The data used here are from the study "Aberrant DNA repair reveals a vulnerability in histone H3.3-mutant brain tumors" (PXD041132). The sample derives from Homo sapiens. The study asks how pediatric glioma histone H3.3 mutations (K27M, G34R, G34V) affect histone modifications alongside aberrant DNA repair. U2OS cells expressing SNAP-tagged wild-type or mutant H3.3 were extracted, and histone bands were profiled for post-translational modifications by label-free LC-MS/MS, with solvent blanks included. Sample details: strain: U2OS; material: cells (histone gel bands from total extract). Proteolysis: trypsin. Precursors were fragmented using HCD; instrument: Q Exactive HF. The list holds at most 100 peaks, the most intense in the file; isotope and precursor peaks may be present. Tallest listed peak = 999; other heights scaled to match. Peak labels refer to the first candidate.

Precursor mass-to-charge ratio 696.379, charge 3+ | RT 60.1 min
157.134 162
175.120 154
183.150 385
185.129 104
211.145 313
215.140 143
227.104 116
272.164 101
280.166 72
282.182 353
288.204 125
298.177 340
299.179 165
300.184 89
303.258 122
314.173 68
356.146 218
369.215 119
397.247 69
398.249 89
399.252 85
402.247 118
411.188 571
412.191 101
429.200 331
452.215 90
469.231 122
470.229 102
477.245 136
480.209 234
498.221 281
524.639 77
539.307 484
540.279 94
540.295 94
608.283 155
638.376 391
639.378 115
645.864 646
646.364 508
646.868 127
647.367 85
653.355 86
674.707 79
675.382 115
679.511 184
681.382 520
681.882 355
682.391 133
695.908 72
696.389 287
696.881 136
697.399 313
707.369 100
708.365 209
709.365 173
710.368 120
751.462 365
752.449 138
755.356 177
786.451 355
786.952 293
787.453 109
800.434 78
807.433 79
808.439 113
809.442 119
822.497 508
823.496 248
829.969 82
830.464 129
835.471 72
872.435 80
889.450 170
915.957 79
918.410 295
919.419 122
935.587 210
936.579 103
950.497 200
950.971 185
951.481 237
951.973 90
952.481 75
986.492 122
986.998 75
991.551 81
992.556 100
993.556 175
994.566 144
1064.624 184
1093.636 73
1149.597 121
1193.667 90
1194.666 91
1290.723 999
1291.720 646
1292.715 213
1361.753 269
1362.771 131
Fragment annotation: 175.120: y1 | 288.204: y2 | 402.247: y3 | 539.307: y4 | 638.376: y5 | 751.462: y6 | 822.497: y7 | 935.587: y8 | 1064.624: y9 | 1193.667: y10 | 1290.723: y11 | 645.864: y11^2 | 1361.753: y12 | 681.382: y12^2 | 786.451: y14^2 | 829.969: y15^2 | 429.200: b3 | 411.188: b3-18 | 498.221: b4-18 | 708.365: b6-18 | 157.134: internal IA-28 | 183.150: internal PI-28 | 185.129: internal IA | 211.145: internal PI | 227.104: internal PE | 272.164: internal K[+56.0262]S | 280.166: internal SPI-18 | 282.182: internal PIA | 298.177: internal SPI | 314.173: internal ELA | 356.146: internal PEE | 369.215: internal K[+56.0262]SP | 469.231: internal PEEL | 653.355: internal PEELAL | 412.191: b3-18+i | 639.378: y5+i | 646.364: y11^2+i | 646.868: y11^2+2i | 647.367: y11^2+3i | 681.882: y12^2+i | 709.365: b6-18+i | 710.368: b6-18+2i | 786.952: y14^2+i | 787.453: y14^2+2i | 823.496: y7+i | 830.464: y15^2+i | 1194.666: y10+i | 1291.720: y11+i | 1292.715: y11+2i
Possible peptides:
#1 EDK[+56.0262]SPIAPEELALVHNLR [highly likely, 90%]
Modifications: propionylation on K3
Formula: C92H151N25O30
Theoretical neutral mass: 2086.1059 Da
Intensity explained: 66%
Backbone bonds with an ion: 14 of 17
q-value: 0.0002
Precursor neutral mass: 2086.115 Da
Order taken from the database: E1-K3, P5-I6